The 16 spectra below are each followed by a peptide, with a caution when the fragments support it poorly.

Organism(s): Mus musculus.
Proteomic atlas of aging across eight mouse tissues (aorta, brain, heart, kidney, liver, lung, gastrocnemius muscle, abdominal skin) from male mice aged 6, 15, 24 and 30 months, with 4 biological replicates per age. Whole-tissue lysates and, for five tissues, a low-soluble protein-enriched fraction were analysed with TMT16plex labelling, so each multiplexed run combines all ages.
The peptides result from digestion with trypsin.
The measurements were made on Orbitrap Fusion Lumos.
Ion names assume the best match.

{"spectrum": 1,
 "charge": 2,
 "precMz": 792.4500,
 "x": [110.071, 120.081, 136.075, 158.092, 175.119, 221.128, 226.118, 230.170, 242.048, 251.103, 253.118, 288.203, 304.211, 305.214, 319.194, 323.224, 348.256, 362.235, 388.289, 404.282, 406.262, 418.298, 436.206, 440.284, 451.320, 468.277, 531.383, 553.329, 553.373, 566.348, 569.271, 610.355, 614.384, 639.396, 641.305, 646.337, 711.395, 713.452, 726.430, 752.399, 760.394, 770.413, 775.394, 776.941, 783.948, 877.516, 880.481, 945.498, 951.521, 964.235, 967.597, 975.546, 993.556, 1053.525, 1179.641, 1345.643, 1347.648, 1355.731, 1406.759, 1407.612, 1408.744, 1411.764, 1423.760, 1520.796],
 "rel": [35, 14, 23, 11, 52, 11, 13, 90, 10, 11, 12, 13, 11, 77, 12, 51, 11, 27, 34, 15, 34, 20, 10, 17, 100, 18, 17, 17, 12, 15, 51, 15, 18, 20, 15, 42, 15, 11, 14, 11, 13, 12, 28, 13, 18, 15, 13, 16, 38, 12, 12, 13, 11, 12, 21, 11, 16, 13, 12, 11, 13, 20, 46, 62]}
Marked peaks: 451.320 (y1 +K(tmtpro)) | 639.396 (y3 +ST) | 726.430 (y4 +S) | 406.262 (b1 +(tmtpro)-T) | 553.329 (b2 +F) | 610.355 (b3 +G) | 711.395 (b4 +T) | 945.498 (b6 +FS) | 120.081 (imm F) | 305.214 (tag ion)
Peptide call: (tmtpro)-TFGTFSSTK(tmtpro) - 99%

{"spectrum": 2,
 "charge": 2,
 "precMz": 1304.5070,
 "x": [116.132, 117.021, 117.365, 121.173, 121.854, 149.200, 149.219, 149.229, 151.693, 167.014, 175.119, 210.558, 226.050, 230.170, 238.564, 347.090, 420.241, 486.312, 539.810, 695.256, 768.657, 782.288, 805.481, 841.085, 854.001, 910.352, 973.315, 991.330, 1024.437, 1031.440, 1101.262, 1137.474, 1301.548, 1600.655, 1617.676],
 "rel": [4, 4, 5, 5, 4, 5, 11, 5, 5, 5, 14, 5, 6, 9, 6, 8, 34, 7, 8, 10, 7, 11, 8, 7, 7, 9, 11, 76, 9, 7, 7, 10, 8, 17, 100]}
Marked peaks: 175.119 (y1 +R) | 695.256 (y6) | 782.288 (y7 +S) | 910.352 (y8 +Q) | 1137.474 (y10 +NL) | 1617.676 (y14) | 420.241 (b1 +[+304.2071]-D) | 991.330 (b6) | 1600.655 (y14-NH3) | 973.315 (b6-H2O)
Peptide call: [+304.2071]-DC[+45.9877]GTC[+45.9877]DPGYYNLQSGQGC[+45.9877]ER - 90%

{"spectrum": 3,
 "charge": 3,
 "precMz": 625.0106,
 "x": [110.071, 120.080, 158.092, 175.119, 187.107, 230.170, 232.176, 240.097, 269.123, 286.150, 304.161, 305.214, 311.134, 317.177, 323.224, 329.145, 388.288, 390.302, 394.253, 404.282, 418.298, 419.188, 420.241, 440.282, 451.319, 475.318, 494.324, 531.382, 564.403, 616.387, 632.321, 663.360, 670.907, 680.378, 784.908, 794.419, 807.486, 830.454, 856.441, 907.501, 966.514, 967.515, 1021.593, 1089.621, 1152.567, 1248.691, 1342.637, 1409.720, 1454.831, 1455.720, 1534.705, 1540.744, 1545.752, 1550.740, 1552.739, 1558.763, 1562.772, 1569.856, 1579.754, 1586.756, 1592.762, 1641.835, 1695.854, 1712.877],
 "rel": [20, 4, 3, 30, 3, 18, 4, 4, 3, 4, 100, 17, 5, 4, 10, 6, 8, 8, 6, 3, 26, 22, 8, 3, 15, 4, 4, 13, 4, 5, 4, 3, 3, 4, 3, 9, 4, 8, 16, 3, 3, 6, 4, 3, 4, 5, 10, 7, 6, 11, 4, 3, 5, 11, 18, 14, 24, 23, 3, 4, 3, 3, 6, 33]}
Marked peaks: 175.119 (y1 +R) | 304.161 (y2 +E) | 419.188 (y3 +D) | 966.514 (y5 +K[+304.2071]D) | 1342.637 (y8 +C[+45.9877]NL) | 1455.720 (y9 +I) | 418.298 (b1 +[+304.2071]-I) | 531.382 (b2 +I) | 680.378 (b3 +C[+45.9877]) | 794.419 (b4 +N) | 907.501 (b5 +L) | 1454.831 (b7 +K[+304.2071]D) | 1569.856 (b8 +D) | 158.092 (y1-NH3) | 286.150 (y2-H2O) | 390.302 (a1) | 663.360 (internal K[+304.2071]DD) | 305.214 (tag ion)
Peptide call: [+304.2071]-IIC[+45.9877]NLK[+304.2071]DDER - 90%

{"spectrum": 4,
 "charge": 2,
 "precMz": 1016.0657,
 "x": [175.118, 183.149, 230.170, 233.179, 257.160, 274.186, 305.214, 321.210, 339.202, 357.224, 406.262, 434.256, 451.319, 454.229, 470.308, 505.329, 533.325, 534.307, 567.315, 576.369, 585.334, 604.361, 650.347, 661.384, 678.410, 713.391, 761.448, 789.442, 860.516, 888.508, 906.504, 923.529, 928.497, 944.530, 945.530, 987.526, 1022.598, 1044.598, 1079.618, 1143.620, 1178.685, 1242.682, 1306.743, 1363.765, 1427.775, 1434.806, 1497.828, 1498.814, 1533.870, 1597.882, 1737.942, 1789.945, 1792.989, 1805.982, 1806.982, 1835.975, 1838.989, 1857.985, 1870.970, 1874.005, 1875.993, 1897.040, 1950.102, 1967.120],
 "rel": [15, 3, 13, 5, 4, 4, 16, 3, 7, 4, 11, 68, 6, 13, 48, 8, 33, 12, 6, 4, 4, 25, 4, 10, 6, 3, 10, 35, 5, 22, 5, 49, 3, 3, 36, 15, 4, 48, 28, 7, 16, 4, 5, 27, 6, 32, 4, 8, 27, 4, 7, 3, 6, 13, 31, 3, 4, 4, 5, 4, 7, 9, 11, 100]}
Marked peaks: 175.118 (y1 +R) | 274.186 (y2 +V) | 534.307 (y4 +LM(ox)) | 987.526 (y8) | 1143.620 (y10 +GV) | 1242.682 (y11 +V) | 1427.775 (y13 +GQ) | 1498.814 (y14 +A) | 1597.882 (y15 +V) | 434.256 (b1 +(tmtpro)-E) | 533.325 (b2 +V) | 604.361 (b3 +A) | 661.384 (b4 +G) | 789.442 (b5 +Q) | 888.508 (b6 +V) | 945.530 (b7 +G) | 1044.598 (b8 +V) | 1497.828 (b12) | 257.160 (y2-NH3) | 357.224 (y3-CH4SO) | 470.308 (y4-CH4SO) | 585.334 (y5-CH4SO) | 713.391 (y6-CH4SO) | 923.529 (y8-CH4SO) | 1022.598 (y9-CH4SO) | 1079.618 (y10-CH4SO) | 1178.685 (y11-CH4SO) | 1306.743 (y12-CH4SO) | 1363.765 (y13-CH4SO) | 1434.806 (y14-CH4SO) | 1533.870 (y15-CH4SO) | 928.497 (b7-NH3) | 1838.989 (b15-H2O) | 406.262 (a1) | 505.329 (a2) | 576.369 (a3) | 761.448 (a5) | 860.516 (a6) | 339.202 (internal PLQ) | 454.229 (internal PLQD) | 567.315 (internal PLQDL) | 305.214 (tag ion)
Peptide call: (tmtpro)-EVAGQVGVPLQDLM(ox)VR - 99%

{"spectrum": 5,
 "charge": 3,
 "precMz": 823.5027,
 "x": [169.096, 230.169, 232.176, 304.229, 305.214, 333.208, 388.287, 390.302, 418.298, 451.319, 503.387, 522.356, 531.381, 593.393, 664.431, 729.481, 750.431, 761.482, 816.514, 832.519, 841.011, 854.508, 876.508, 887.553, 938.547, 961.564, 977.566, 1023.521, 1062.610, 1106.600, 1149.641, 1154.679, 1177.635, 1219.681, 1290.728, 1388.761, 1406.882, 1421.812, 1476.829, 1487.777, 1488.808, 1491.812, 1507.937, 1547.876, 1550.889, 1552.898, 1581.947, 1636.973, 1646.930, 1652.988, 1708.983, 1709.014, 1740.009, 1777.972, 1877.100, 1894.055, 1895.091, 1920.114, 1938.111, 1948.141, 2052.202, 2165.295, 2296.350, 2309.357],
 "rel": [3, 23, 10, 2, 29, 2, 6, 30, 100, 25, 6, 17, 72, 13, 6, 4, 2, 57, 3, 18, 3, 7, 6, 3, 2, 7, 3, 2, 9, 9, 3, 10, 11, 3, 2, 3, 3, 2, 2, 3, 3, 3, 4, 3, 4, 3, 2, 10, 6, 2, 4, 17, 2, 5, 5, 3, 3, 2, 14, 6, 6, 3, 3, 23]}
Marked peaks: 451.319 (y1 +K(tmtpro)) | 522.356 (y2 +A) | 593.393 (y3 +A) | 664.431 (y4 +A) | 761.482 (y5 +P) | 832.519 (y6 +A) | 961.564 (y7 +E) | 1062.610 (y8 +T) | 1581.947 (y10 +SK(tmtpro)) | 1652.988 (y11 +A) | 1740.009 (y12 +S) | 1938.111 (y14 +PT) | 418.298 (b1 +(tmtpro)-I) | 531.381 (b2 +I) | 729.481 (b4 +PT) | 816.514 (b5 +S) | 887.553 (b6 +A) | 1406.882 (b8 +SK(tmtpro)) | 1507.937 (b9 +T) | 1636.973 (b10 +E) | 854.508 (b11²⁺ +A) | 938.547 (b13²⁺ +PA) | 1920.114 (y14-H2O) | 390.302 (a1) | 503.387 (a2) | 169.096 (internal AP) | 750.431 (internal SK(tmtpro)TE) | 876.508 (internal PTSASK(tmtpro)) | 305.214 (tag ion)
Peptide call: (tmtpro)-IIPTSASK(tmtpro)TEAPAAAK(tmtpro) - 99%

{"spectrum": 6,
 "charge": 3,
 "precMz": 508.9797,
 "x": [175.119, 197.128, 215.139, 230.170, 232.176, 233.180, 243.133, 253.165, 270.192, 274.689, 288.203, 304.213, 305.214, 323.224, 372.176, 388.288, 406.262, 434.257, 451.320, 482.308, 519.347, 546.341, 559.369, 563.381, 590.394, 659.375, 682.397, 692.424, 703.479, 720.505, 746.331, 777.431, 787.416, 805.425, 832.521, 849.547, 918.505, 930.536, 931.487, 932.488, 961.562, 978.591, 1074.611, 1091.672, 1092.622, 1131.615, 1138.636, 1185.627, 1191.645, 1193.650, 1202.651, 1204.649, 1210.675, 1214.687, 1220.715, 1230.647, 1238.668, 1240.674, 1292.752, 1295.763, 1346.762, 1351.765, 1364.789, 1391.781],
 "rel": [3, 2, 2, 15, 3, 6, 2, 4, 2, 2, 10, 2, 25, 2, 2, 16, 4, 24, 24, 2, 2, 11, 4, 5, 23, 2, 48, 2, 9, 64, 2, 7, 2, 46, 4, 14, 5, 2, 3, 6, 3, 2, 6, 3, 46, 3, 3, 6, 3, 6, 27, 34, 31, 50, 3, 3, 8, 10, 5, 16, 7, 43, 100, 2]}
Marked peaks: 451.320 (y1 +K(tmtpro)) | 304.213 (y2²⁺ +R) | 720.505 (y3 +I) | 849.547 (y4 +E) | 978.591 (y5 +E) | 1091.672 (y6 +L) | 546.341 (y6²⁺) | 434.257 (b1 +(tmtpro)-E) | 805.425 (b4 +LEE) | 918.505 (b5 +I) | 1074.611 (b6 +R) | 590.394 (y2-NH3) | 703.479 (y3-NH3) | 832.521 (y4-NH3) | 961.562 (y5-NH3) | 787.416 (b4-H2O) | 406.262 (a1) | 519.347 (a2) | 777.431 (a4) | 372.176 (internal LEE) | 305.214 (tag ion)
Peptide call: (tmtpro)-ELEEIRK(tmtpro) - 65%; else (tmtpro)-ELEELRK(tmtpro) - 35%
These differ only by I and L, which have the same mass.

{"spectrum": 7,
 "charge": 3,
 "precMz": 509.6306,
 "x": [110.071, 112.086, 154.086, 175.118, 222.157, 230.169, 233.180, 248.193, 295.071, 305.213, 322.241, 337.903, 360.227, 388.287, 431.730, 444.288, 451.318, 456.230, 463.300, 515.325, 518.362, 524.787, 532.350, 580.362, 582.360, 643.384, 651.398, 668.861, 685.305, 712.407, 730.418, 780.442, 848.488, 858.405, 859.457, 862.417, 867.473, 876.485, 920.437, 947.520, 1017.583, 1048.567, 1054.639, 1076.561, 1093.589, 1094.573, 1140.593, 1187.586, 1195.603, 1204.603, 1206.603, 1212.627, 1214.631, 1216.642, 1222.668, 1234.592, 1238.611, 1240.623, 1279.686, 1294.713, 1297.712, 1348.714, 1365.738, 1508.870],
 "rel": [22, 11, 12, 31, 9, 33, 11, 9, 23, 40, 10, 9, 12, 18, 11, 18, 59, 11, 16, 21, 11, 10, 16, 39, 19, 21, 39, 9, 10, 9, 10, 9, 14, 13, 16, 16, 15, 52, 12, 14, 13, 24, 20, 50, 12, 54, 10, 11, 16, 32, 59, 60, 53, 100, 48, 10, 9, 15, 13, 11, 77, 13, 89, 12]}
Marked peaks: 451.318 (y1 +K(tmtpro)) | 580.362 (y2 +E) | 651.398 (y3 +A) | 780.442 (y4 +E) | 867.473 (y5 +S) | 532.350 (b2 +(tmtpro)-RA) | 876.485 (b5 +QSE) | 947.520 (b6 +A) | 1076.561 (b7 +E) | 524.787 (y7-H2O²⁺) | 515.325 (b2-NH3) | 643.384 (b3-NH3) | 730.418 (b4-NH3) | 859.457 (b5-NH3) | 848.488 (a5) | 1048.567 (a7) | 112.086 (imm R-NH3) | 305.213 (tag ion)
Peptide call: (tmtpro)-RAQSEAEK(tmtpro) - 99%

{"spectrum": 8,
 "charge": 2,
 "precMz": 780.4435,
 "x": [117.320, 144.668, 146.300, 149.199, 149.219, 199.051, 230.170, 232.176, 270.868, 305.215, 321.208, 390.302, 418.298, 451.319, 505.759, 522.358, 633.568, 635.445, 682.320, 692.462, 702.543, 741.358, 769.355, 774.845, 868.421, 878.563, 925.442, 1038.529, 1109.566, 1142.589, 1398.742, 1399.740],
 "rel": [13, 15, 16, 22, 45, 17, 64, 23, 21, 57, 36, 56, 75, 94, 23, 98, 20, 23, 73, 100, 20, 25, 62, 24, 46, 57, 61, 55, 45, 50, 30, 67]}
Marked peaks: 451.319 (y1 +K[+304.2071]) | 522.358 (y2 +A) | 635.445 (y3 +L) | 692.462 (y4 +G) | 878.563 (y6 +SV) | 1142.589 (y8 +C[+45.9877]D) | 418.298 (b1 +[+304.2071]-I) | 682.320 (b3 +C[+45.9877]D) | 769.355 (b4 +S) | 868.421 (b5 +V) | 925.442 (b6 +G) | 1038.529 (b7 +L) | 1109.566 (b8 +A) | 390.302 (a1) | 741.358 (a4) | 305.215 (tag ion)
Peptide call: [+304.2071]-IC[+45.9877]DSVGLAK[+304.2071] - 90%

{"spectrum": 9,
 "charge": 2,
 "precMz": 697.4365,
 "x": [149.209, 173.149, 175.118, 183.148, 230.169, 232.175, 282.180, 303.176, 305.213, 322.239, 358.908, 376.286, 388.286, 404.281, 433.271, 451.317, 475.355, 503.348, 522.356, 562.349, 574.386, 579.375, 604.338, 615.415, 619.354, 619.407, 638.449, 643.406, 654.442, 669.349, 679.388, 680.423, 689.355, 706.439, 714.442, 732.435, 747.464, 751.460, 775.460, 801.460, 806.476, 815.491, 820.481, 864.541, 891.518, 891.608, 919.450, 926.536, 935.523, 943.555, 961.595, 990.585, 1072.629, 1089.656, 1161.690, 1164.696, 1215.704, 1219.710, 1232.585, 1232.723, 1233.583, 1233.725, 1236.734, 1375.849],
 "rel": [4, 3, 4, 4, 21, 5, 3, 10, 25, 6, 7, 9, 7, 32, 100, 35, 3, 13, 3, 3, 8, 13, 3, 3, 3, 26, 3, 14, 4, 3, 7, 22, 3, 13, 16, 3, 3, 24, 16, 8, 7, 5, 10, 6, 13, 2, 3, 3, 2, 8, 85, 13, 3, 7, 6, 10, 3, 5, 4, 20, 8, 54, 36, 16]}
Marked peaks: 451.317 (y1 +K(tmtpro)) | 579.375 (y2 +Q) | 680.423 (y3 +T) | 751.460 (y4 +A) | 864.541 (y5 +L) | 961.595 (y6 +P) | 433.271 (b1 +(tmtpro)-Q) | 643.406 (b3 +PL) | 714.442 (b4 +A) | 815.491 (b5 +T) | 943.555 (b6 +Q) | 562.349 (y2-NH3) | 615.415 (a3) | 282.180 (internal PLA) | 305.213 (tag ion)
Peptide call: (tmtpro)-QPLATQK(tmtpro) - 99%

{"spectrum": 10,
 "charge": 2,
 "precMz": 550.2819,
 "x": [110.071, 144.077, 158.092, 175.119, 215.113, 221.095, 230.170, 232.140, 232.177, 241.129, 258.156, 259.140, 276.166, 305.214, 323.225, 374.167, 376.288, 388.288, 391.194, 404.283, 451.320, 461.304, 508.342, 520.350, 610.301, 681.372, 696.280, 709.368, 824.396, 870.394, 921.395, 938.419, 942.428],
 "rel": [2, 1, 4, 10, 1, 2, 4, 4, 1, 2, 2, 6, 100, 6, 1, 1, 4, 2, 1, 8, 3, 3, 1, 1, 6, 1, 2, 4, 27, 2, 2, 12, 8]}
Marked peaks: 175.119 (y1 +R) | 276.166 (y2 +T) | 391.194 (y3 +D) | 696.280 (y6 +GC[+45.9877]V) | 404.283 (b1 +[+304.2071]-V) | 461.304 (b2 +G) | 610.301 (b3 +C[+45.9877]) | 709.368 (b4 +V) | 824.396 (b5 +D) | 158.092 (y1-NH3) | 258.156 (y2-H2O) | 259.140 (y2-NH3) | 374.167 (y3-NH3) | 376.288 (a1) | 681.372 (a4) | 305.214 (tag ion)
Peptide call: [+304.2071]-VGC[+45.9877]VDTR - 90%

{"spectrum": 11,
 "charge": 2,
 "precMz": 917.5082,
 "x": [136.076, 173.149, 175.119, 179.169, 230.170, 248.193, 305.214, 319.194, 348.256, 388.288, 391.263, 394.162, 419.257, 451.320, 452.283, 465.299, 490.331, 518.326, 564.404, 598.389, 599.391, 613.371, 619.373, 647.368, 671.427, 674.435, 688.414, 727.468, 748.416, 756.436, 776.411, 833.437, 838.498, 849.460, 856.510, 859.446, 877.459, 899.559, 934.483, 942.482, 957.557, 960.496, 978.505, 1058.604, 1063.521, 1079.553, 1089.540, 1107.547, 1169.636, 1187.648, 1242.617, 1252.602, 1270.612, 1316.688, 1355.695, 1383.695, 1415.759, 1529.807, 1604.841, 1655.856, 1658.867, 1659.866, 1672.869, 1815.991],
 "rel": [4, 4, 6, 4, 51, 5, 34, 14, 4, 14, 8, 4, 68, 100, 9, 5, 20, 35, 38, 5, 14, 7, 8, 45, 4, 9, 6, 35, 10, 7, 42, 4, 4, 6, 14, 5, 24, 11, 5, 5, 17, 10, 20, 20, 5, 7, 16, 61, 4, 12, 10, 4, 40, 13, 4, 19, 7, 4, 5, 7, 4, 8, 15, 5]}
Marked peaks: 451.320 (y1 +K(tmtpro)) | 564.404 (y2 +L) | 727.468 (y3 +Y) | 856.510 (y4 +E) | 957.557 (y5 +T) | 1058.604 (y6 +T) | 1187.648 (y7 +E) | 1316.688 (y8 +E) | 1415.759 (y9 +V) | 419.257 (b1 +(tmtpro)-N) | 518.326 (b2 +V) | 647.368 (b3 +E) | 776.411 (b4 +E) | 877.459 (b5 +T) | 978.505 (b6 +T) | 1107.547 (b7 +E) | 1270.612 (b8 +Y) | 1383.695 (b9 +L) | 838.498 (y4-H2O) | 1169.636 (y7-H2O) | 859.446 (b5-H2O) | 960.496 (b6-H2O) | 1089.540 (b7-H2O) | 1252.602 (b8-H2O) | 391.263 (a1) | 490.331 (a2) | 619.373 (a3) | 748.416 (a4) | 849.460 (a5) | 1079.553 (a7) | 1242.617 (a8) | 1355.695 (a9) | 394.162 (internal TEY) | 136.076 (imm Y) | 305.214 (tag ion)
Peptide call: (tmtpro)-NVEETTEYLK(tmtpro) - 99%

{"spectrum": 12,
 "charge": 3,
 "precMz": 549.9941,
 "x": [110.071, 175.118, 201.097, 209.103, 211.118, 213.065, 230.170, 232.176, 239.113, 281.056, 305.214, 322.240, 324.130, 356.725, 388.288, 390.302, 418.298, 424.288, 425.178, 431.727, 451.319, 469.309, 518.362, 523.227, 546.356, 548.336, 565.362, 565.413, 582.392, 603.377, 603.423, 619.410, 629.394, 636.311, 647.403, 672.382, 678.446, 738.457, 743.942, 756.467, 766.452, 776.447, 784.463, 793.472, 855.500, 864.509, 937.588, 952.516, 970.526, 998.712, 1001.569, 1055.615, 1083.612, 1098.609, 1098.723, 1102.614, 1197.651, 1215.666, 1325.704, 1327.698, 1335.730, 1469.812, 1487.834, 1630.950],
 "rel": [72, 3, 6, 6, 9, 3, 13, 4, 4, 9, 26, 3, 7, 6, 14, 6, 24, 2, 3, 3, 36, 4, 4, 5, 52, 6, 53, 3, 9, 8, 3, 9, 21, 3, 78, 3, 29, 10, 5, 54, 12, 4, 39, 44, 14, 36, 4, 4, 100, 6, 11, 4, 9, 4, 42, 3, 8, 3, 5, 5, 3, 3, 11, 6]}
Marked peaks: 451.319 (y1 +K(tmtpro)) | 565.362 (y2 +N) | 678.446 (y3 +L) | 793.472 (y4 +D) | 864.509 (y5 +A) | 1001.569 (y6 +H) | 1102.614 (y7 +T) | 418.298 (b1 +(tmtpro)-L) | 546.356 (b2 +Q) | 647.403 (b3 +T) | 784.463 (b4 +H) | 855.500 (b5 +A) | 970.526 (b6 +D) | 1083.612 (b7 +L) | 1197.651 (b8 +N) | 548.336 (y2-NH3) | 776.447 (y4-NH3) | 629.394 (b3-H2O) | 766.452 (b4-H2O) | 952.516 (b6-H2O) | 390.302 (a1) | 518.362 (a2) | 619.410 (a3) | 756.467 (a4) | 1055.615 (a7) | 209.103 (internal HA) | 211.118 (internal TH-CO) | 239.113 (internal TH) | 324.130 (internal HAD) | 425.178 (internal THAD) | 110.071 (imm H) | 305.214 (tag ion)
Peptide call: (tmtpro)-LQTHADLNK(tmtpro) - 99%

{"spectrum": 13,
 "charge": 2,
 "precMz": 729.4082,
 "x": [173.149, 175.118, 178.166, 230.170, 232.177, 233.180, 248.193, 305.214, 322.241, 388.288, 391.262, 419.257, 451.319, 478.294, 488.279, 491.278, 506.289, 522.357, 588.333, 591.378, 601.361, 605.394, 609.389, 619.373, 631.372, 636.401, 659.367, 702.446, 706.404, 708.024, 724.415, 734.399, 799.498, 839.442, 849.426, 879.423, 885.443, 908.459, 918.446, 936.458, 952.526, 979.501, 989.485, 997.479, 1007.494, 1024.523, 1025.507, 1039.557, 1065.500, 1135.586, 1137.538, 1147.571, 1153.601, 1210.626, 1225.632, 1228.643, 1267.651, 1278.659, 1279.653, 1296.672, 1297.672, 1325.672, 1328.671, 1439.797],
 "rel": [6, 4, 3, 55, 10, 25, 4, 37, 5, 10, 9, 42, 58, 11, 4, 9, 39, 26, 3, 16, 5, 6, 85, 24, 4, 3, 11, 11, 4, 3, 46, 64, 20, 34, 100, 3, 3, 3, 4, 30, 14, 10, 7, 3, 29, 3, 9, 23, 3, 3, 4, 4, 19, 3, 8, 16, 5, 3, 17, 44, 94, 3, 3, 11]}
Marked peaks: 451.319 (y1 +K(tmtpro)) | 522.357 (y2 +A) | 609.389 (y3 +S) | 724.415 (y4 +D) | 839.442 (y5 +D) | 952.526 (y6 +L) | 1039.557 (y7 +S) | 419.257 (b1 +(tmtpro)-N) | 506.289 (b2 +S) | 619.373 (b3 +L) | 734.399 (b4 +D) | 849.426 (b5 +D) | 936.458 (b6 +S) | 1007.494 (b7 +A) | 706.404 (y4-H2O) | 488.279 (b2-H2O) | 601.361 (b3-H2O) | 918.446 (b6-H2O) | 989.485 (b7-H2O) | 391.262 (a1) | 478.294 (a2) | 591.378 (a3) | 908.459 (a6) | 979.501 (a7) | 305.214 (tag ion)
Peptide call: (tmtpro)-NSLDDSAK(tmtpro) - 99%

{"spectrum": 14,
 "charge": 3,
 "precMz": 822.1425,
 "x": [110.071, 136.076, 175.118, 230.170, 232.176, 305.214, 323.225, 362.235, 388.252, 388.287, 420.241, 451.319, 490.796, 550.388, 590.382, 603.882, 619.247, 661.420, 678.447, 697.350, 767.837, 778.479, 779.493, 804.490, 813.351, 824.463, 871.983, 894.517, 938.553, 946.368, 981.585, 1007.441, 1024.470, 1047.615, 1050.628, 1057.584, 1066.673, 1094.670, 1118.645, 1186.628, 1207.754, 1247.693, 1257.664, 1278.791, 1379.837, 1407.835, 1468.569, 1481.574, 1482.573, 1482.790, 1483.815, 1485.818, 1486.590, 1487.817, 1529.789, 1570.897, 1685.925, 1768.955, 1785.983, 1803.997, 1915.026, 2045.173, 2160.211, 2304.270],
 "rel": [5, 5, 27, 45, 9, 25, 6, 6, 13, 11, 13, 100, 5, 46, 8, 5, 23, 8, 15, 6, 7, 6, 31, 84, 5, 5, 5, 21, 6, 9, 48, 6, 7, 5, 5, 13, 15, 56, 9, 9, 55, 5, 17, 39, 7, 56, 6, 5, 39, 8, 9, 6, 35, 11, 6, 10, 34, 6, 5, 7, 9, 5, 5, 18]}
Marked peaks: 451.319 (y1 +K(tmtpro)) | 550.388 (y2 +V) | 678.447 (y3 +Q) | 779.493 (y4 +T) | 894.517 (y5 +D) | 1057.584 (y6 +Y) | 1186.628 (y7 +E) | 1257.664 (y8 +A) | 2045.173 (y12) | 420.241 (b1 +(tmtpro)-D) | 981.585 (b3 +K(tmtpro)E) | 1094.670 (b4 +I) | 1207.754 (b5 +I) | 1278.791 (b6 +A) | 1407.835 (b7 +E) | 1570.897 (b8 +Y) | 1685.925 (b9 +D) | 1915.026 (b11 +TQ) | 661.420 (y3-NH3) | 1768.955 (b10-H2O) | 1066.673 (a4) | 1379.837 (a7) | 136.076 (imm Y) | 305.214 (tag ion)
Peptide call: (tmtpro)-DK(tmtpro)EIIAEYDTQVK(tmtpro) - 99%

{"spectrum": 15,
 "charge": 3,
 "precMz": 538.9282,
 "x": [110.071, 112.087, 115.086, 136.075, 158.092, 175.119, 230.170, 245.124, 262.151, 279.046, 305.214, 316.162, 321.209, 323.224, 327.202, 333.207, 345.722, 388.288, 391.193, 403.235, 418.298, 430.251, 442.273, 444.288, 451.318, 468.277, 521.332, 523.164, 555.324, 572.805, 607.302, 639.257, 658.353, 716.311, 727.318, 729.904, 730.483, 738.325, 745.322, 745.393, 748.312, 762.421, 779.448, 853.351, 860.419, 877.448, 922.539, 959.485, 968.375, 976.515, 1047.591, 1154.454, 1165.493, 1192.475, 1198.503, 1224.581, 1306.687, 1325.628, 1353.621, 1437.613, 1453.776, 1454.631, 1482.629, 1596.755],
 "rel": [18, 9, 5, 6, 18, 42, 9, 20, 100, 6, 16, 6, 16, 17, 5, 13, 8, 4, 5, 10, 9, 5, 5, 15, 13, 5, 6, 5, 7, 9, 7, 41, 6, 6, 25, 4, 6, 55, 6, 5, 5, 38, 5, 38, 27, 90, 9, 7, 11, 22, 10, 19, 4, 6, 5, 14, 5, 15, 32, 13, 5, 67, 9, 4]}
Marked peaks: 175.119 (y1 +R) | 262.151 (y2 +S) | 391.193 (y3 +E) | 639.257 (y5 +VC[+45.9877]) | 738.325 (y6 +V) | 853.351 (y7 +D) | 968.375 (y8 +D) | 1154.454 (y9 +W) | 762.421 (b3 +[+304.2071]-RWD) | 877.448 (b4 +D) | 976.515 (b5 +V) | 1224.581 (b7 +VC[+45.9877]) | 1353.621 (b8 +E) | 158.092 (y1-NH3) | 245.124 (y2-NH3) | 523.164 (y4-NH3) | 745.393 (b3-NH3) | 860.419 (b4-NH3) | 959.485 (b5-NH3) | 1325.628 (a8) | 279.046 (internal C[+45.9877]E) | 112.087 (imm R-NH3) | 305.214 (tag ion)
Peptide call: [+304.2071]-RWDDVVC[+45.9877]ESR - 90%

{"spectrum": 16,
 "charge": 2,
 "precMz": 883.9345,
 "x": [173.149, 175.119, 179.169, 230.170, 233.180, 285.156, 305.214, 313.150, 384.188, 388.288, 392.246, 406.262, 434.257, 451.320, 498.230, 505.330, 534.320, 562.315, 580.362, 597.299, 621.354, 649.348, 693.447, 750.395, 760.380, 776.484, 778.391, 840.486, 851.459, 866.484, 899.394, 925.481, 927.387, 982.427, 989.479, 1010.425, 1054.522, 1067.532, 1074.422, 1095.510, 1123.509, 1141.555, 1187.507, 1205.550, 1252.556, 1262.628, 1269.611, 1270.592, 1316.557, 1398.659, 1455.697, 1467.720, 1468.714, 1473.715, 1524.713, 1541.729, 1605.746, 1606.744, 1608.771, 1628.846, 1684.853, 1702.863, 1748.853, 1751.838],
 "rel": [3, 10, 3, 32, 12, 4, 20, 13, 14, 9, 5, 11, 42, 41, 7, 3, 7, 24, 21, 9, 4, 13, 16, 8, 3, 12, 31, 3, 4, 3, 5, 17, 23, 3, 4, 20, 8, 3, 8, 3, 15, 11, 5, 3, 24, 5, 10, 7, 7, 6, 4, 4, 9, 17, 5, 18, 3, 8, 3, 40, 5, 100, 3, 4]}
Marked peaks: 451.320 (y1 +K[+304.2071]) | 580.362 (y2 +E) | 693.447 (y3 +L) | 840.486 (y4 +M[+15.9949]) | 989.479 (y5 +C[+45.9877]) | 1205.550 (y7 +SE) | 434.257 (b1 +[+304.2071]-E) | 562.315 (b2 +Q) | 649.348 (b3 +S) | 778.391 (b4 +E) | 927.387 (b5 +C[+45.9877]) | 1074.422 (b6 +M[+15.9949]) | 1187.507 (b7 +L) | 1316.557 (b8 +E) | 776.484 (y4-CH4SO) | 925.481 (y5-CH4SO) | 1054.522 (y6-CH4SO) | 1141.555 (y7-CH4SO) | 1269.611 (y8-CH4SO) | 760.380 (b4-H2O) | 1010.425 (b6-CH4SO) | 1123.509 (b7-CH4SO) | 1252.556 (b8-CH4SO) | 406.262 (a1) | 534.320 (a2) | 621.354 (a3) | 750.395 (a4) | 899.394 (a5) | 305.214 (tag ion)
Peptide call: [+304.2071]-EQSEC[+45.9877]M[+15.9949]LEK[+304.2071] - 90%